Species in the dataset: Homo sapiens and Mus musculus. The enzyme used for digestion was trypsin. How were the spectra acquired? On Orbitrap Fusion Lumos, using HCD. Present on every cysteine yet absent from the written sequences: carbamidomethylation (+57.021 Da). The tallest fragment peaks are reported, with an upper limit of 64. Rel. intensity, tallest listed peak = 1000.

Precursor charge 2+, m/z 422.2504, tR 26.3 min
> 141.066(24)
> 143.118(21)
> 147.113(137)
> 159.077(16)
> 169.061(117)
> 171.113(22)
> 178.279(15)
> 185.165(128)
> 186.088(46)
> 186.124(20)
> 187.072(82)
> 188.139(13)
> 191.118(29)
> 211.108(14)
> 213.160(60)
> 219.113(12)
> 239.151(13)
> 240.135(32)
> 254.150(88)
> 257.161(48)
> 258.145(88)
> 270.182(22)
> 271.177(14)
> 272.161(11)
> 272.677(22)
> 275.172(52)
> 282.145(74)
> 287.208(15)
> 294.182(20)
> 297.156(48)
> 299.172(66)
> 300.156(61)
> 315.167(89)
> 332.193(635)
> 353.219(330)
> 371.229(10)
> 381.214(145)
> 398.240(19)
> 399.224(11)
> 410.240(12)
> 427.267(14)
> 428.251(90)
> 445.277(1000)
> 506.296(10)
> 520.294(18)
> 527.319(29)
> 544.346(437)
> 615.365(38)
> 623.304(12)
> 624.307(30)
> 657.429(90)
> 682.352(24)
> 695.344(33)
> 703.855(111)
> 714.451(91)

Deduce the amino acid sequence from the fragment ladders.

Taking the precursor at m/z 422.2504 with its charge of 2+, we get a neutral mass of 842.486 Da.

y ladder from the C-terminus, baseline water + proton = 19.018:
y1 147.113: +128.095 = K
y2 275.172: +128.059 = Q
y3 332.193: +57.021 = G
y4 445.277: +113.084 = L/I
y5 544.346: +99.069 = V
y6 657.429: +113.083 = L/I
y7 714.451: +57.022 = G
End of the y ladder to MH+: 129.04 = E

b series, read from the N-terminus, beginning at a proton (1.007):
b? 187.072: +186.065 = tentatively W, or A + D, or E + G, order unknown
b? 300.156: +113.084 = L/I
b? 399.224: +99.068 = V

The matched peptide reads EGLVLGQK and has a calculated mass of 842.486 Da. The ladders do not distinguish L from I.

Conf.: very strong
Assigned peaks: 445.277: y4 | 332.193: y3 | 544.346: y5 | 381.214: b4-18 | 147.113: y1 | 185.165: internal LV-28 | 169.061: b2-18 | 714.451: y7 | 657.429: y6 | 428.251: y4-17 | 315.167: y3-17 | 258.145: y2-17 | 187.072: b2 | 282.145: b3-18 | 299.172: internal LGQ | 300.156: b3 | 213.160: internal LV | 275.172: y2 | 257.161: y2-18 | 186.088: internal GQ | 527.319: y5-17 | 272.677: y5^2 | 171.113: internal GL | 270.182: internal GLV | 143.118: internal GL-28 | 398.240: internal VLGQ | 159.077: a2 | 427.267: y4-18 | 399.224: b4 | 272.161: a3 | 371.229: a4